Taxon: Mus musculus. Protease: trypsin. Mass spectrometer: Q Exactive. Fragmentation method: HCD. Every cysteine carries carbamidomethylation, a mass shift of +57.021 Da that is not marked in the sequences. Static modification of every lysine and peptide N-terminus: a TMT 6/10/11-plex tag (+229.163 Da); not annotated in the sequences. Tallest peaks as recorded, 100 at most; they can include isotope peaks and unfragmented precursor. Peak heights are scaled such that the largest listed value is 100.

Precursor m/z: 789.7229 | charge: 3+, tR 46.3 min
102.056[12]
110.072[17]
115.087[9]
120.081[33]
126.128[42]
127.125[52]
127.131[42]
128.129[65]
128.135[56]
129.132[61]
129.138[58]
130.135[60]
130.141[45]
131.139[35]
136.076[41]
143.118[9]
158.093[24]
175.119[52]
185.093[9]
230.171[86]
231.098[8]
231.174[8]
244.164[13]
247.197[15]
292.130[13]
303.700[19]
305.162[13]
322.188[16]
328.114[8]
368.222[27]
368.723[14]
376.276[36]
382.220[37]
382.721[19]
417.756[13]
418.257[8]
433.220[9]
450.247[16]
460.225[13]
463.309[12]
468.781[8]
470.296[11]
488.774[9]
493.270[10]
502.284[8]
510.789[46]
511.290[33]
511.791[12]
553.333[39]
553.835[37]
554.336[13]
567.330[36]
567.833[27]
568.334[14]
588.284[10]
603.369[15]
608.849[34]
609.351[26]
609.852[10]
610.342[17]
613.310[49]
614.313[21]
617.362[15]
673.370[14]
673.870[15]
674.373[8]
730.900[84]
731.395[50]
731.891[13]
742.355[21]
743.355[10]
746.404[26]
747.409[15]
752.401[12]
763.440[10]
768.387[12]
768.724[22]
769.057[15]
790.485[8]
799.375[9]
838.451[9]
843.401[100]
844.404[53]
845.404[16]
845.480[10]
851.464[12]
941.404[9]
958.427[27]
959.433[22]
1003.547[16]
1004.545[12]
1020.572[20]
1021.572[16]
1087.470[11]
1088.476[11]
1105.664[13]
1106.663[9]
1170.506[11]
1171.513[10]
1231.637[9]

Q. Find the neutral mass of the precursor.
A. The neutral mass is 2366.147 Da, from (m/z − 1.00728) × 3.

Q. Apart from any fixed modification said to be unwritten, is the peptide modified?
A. Yes - oxidation on M9 and deamidation on N11.

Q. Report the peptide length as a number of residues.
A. 17 residues in total.

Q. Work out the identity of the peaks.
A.
102.056,E immonium
120.081,F immonium
126.128,tag reporter
127.125,tag reporter
127.131,tag reporter
128.129,tag reporter
128.135,tag reporter
129.132,tag reporter
129.138,tag reporter
130.135,tag reporter
130.141,tag reporter
131.139,tag reporter
136.076,Y immonium
158.093,y1-NH3
175.119,y1
230.171,cleaved tag
231.098,TE internal
231.174,cleaved tag isotope
244.164,b2++
292.130,YQ internal
305.162,y2-NH3
322.188,y2
382.220,b4++
382.721,b4++ isotope
433.220,y3-NH3
450.247,y3
470.296,b2-NH3
510.789,b7++
511.290,b7++ isotope
511.791,b7++ 2nd isotope
567.330,b8++
567.833,b8++ isotope
568.334,b8++ 2nd isotope
613.310,y4
614.313,y4 isotope
617.362,b3-NH3
742.355,y5
743.355,y5 isotope
746.404,b4-NH3
747.409,b4-NH3 isotope
768.387,prec-CH4SO+++
768.724,prec-CH4SO+++ isotope
769.057,prec-CH4SO+++ 2nd isotope
843.401,y6
844.404,y6 isotope
845.404,y6 2nd isotope
845.480,b5-NH3
941.404,y7-NH3
958.427,y7
959.433,y7 isotope
1003.547,b7-NH3
1004.545,b7-NH3 isotope
1020.572,b7
1021.572,b7 isotope
1087.470,y8
1088.476,y8 isotope
1170.506,y9-CH4SO
1171.513,y9-CH4SO isotope

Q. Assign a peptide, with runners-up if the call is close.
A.
1. TRFEVTGLM(+15.99)EN(+0.98)TEYQFR (confidence 99%)

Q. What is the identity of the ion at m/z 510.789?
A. The annotation at m/z 510.789 is b7++, which stands for the first 7 residues (TRFEVTG), charge 2+.